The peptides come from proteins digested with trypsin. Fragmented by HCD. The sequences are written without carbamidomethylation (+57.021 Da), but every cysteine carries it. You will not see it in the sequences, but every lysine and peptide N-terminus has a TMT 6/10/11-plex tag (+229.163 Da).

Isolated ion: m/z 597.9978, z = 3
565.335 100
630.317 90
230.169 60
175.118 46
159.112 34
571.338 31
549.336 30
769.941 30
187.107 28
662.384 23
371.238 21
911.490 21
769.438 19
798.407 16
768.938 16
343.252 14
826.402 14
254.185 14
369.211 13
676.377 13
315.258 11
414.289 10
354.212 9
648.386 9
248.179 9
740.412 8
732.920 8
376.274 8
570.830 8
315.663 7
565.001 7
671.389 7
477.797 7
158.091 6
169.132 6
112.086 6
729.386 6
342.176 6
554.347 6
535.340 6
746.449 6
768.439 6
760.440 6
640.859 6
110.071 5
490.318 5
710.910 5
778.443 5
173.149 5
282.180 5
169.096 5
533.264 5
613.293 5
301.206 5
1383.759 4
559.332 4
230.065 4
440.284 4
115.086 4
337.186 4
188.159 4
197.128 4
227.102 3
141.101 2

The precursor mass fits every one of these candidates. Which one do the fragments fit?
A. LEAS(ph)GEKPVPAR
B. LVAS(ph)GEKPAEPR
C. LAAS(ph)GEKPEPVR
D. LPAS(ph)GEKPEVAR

It's C: LAAS(ph)GEKPEPVR.

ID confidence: 0.99
Fragment ions: 565.335 (parent-98(3+)), 230.169 (cleaved tag), 175.118 (y1), 549.336 (b7-98(2+)), 662.384 (b9-98(2+)), 371.238 (y3), 343.252 (b1), 676.377 (y11-98(2+)), 315.258 (a1), 414.289 (b2), 354.212 (y3-17), 740.412 (b6-98), 570.830 (y8(2+)), 477.797 (y6(2+)), 158.091 (y1-17), 112.086 (imm(R-17)), 554.347 (b4-98), 760.440 (b11-98(2+)), 640.859 (y10-98(2+)), 710.910 (b10-98(2+))